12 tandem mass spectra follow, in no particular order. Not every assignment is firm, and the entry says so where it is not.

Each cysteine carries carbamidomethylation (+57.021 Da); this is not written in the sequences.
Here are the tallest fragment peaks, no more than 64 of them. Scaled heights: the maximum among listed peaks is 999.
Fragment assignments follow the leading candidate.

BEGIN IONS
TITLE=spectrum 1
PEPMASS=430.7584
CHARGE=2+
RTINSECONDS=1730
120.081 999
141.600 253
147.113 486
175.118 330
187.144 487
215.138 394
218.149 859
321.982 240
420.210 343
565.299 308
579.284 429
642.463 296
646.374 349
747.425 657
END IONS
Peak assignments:
| m/z | ion |
|---|---|
| 147.11 | y1 |
| 187.14 | a2 |
| 215.14 | b2 |
| 218.15 | y2 |
| 420.21 | y4 |
| 646.37 | y6 |
| 747.43 | y7 |
Peptide: ITLISDAK (90%)
Mods: none

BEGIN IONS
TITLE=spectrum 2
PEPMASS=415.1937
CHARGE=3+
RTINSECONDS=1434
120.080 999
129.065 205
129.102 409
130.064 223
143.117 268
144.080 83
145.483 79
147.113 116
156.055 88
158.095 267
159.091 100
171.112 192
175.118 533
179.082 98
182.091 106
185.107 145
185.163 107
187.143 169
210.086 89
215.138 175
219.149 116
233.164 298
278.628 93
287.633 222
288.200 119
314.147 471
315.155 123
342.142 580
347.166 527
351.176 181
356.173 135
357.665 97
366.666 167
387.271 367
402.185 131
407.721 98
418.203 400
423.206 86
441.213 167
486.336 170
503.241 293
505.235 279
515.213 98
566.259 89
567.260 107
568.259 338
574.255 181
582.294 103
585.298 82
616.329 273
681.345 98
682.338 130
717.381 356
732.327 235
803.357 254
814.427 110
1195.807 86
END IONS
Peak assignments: none
Peptide: no peptide assigned

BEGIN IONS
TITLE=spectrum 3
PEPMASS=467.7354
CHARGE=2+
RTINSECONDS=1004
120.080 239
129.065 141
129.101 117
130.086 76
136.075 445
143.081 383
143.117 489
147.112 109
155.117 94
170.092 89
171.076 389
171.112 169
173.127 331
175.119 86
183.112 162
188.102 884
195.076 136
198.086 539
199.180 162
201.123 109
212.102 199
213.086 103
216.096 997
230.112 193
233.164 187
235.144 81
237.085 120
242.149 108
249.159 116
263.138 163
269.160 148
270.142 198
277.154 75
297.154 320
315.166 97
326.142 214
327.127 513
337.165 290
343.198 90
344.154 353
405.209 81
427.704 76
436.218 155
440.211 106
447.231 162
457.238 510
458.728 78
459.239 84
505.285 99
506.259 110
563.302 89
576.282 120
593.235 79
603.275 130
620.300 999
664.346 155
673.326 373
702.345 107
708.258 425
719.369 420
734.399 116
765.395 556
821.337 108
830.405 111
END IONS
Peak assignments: none
Peptide: none found

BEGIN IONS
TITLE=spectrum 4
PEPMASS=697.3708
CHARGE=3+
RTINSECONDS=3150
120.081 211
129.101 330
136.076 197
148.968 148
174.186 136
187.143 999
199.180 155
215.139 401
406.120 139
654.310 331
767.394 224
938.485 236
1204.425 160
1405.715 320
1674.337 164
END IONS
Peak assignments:
| m/z | ion |
|---|---|
| 120.08 | imm(F) |
| 129.10 | y1-H2O |
| 187.14 | a2 |
| 215.14 | b2 |
| 654.31 | y6 |
| 767.39 | y7 |
| 938.49 | y18²⁺ |
| 1405.72 | y13 |
Peptide: TLGVDAKPALEEVLGSSEFK (60%); another sequence or form (40%)

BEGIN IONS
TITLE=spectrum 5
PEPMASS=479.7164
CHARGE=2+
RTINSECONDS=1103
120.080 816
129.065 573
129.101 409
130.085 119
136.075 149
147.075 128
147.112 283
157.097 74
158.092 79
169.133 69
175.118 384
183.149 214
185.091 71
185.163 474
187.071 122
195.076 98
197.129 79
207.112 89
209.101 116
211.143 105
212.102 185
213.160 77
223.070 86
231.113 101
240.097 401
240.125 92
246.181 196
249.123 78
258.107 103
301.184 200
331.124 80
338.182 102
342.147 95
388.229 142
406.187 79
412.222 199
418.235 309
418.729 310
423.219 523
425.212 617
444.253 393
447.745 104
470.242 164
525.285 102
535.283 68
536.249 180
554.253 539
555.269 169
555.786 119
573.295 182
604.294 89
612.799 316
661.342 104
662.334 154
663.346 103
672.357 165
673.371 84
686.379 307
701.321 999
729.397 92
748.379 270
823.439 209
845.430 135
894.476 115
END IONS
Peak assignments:
| m/z | ion |
|---|---|
| 120.08 | imm(F) |
| 136.08 | imm(Y) |
| 158.09 | y1-NH3 |
| 175.12 | y1 |
| 240.10 | b2-H2O |
| 258.11 | b2 |
| 338.18 | y2 |
| 406.19 | y6-H2O²⁺ |
| 425.21 | y3 |
| 536.25 | y4-H2O |
| 554.25 | y4 |
| 701.32 | y5 |
Peptide: EQFESYR (90%)
Mods: none

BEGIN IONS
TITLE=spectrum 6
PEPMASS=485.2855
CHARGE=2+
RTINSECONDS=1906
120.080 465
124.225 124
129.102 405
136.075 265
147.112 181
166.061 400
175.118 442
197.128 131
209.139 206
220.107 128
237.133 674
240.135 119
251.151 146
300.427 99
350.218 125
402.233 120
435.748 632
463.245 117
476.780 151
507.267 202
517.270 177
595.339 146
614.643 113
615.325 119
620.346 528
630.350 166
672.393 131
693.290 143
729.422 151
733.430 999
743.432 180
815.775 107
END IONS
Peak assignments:
| m/z | ion |
|---|---|
| 120.08 | imm(F) |
| 175.12 | y1 |
| 209.14 | a2 |
| 237.13 | b2 |
| 251.15 | int HL |
| 350.22 | b3 |
| 435.75 | y7²⁺ |
| 507.27 | y4 |
| 620.35 | y5 |
| 733.43 | y6 |
Peptide: VHLINAFR (90%)
Mods: none

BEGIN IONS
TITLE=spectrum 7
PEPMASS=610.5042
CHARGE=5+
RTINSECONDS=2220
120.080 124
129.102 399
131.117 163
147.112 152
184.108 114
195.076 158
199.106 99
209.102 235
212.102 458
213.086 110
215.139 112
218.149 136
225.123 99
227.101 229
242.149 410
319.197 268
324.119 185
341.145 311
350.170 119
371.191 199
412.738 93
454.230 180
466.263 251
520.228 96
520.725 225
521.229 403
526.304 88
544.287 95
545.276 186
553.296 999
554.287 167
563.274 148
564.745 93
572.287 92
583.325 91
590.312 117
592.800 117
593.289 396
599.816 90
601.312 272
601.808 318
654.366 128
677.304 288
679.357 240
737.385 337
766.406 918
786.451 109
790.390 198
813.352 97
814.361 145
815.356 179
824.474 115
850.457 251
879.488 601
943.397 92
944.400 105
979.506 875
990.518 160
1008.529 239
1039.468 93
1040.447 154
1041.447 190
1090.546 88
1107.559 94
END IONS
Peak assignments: none
Peptide: no reliable match

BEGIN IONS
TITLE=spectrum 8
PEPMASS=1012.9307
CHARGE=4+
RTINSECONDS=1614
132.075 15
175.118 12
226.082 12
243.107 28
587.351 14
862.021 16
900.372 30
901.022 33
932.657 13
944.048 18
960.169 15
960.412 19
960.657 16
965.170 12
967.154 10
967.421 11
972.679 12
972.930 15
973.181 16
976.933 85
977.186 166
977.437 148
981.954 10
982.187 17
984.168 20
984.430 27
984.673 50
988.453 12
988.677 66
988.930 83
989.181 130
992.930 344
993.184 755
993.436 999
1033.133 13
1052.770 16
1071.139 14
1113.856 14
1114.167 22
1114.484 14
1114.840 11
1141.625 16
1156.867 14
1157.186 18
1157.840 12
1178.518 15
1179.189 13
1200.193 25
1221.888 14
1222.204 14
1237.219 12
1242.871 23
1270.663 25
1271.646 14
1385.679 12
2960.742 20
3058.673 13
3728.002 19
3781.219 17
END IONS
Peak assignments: none
Peptide: unknown

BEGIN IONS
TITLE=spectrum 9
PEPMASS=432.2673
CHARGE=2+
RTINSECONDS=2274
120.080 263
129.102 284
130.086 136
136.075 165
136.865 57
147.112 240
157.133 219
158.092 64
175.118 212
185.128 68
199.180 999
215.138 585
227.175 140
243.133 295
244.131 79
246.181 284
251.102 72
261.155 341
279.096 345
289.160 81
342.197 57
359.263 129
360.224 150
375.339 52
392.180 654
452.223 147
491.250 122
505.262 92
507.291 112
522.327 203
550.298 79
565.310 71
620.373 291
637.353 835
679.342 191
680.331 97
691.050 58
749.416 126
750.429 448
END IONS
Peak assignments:
| m/z | ion |
|---|---|
| 129.10 | y1-H2O |
| 130.09 | y1-NH3 |
| 136.08 | imm(Y) |
| 147.11 | y1 |
| 199.18 | a2 |
| 227.18 | b2 |
| 246.18 | y2 |
| 251.10 | int DY-CO |
| 279.10 | int DY |
| 342.20 | b3 |
| 359.26 | y3 |
| 392.18 | int IDY |
| 491.25 | int DYLV |
| 505.26 | b4 |
| 522.33 | y4 |
| 637.35 | y5 |
| 750.43 | y6 |
Peptide: LIDYLVK (95%)
Mods: none

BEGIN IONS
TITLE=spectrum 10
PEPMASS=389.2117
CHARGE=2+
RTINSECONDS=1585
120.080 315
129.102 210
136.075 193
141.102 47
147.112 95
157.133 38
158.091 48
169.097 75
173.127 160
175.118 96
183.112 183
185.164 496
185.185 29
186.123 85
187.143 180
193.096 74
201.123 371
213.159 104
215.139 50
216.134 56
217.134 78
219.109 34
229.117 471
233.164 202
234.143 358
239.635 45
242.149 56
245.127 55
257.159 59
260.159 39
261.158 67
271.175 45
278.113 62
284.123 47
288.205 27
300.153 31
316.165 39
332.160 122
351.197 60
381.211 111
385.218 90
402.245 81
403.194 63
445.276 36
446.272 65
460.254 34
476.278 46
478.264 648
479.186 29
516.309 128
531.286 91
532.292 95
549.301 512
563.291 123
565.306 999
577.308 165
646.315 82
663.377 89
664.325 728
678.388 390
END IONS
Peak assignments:
| m/z | ion |
|---|---|
| 120.08 | imm(F) |
| 129.10 | y1-H2O |
| 141.10 | int AP-CO |
| 147.11 | y1 |
| 169.10 | int AP |
| 201.12 | a2 |
| 216.13 | y2-H2O |
| 217.13 | int PF-CO |
| 229.12 | b2 |
| 234.14 | y2 |
| 239.64 | y4²⁺ |
| 245.13 | int PF |
| 284.12 | int DAP |
| 300.15 | b3 |
| 316.17 | int APF |
| 332.16 | int PFS |
| 381.21 | y3 |
| 403.19 | int APFS |
| 460.25 | y4-H2O |
| 478.26 | y4 |
| 531.29 | y5-H2O |
| 549.30 | y5 |
| 646.32 | y6-H2O |
| 664.33 | y6 |
Peptide: LDAPFSK (95%)
Mods: none

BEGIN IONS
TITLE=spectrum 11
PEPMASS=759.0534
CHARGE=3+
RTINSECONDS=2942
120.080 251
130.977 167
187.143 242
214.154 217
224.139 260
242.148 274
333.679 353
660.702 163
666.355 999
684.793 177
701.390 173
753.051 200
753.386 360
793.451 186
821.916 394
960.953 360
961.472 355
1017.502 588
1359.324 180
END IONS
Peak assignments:
| m/z | ion |
|---|---|
| 120.08 | imm(F) |
| 214.15 | a2 |
| 224.14 | b2-H2O |
| 242.15 | b2 |
| 333.68 | y6²⁺ |
| 666.36 | y6 |
| 753.05 | precursor-H2O³⁺ |
| 753.39 | precursor-H2O³⁺ M+1 |
| 821.92 | y14²⁺ |
| 960.95 | y16²⁺ |
| 1017.50 | y17²⁺ |
Peptide: QLIYDFRPSENFVPPEAPR (60%); another sequence or form (40%)

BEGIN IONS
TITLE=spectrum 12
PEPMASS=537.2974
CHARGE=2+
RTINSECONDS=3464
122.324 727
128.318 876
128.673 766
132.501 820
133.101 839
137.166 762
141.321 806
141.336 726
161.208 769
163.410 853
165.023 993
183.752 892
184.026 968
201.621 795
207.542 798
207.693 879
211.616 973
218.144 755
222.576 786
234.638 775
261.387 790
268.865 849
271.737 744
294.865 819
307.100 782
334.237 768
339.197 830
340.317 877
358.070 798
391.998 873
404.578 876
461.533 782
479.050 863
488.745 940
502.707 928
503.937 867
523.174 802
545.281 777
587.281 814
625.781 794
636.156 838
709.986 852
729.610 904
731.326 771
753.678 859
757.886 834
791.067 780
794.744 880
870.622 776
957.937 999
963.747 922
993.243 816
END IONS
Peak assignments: none
Peptide: no peptide assigned

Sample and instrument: Organism(s): Caenorhabditis elegans. Conditions of this sample: material: embryos; treatment: heat stress (26 °C); extract: GFP-Trap immunoprecipitation. The sample was digested using trypsin. The instrument in this experiment was Orbitrap Exploris 480; ions were fragmented by HCD.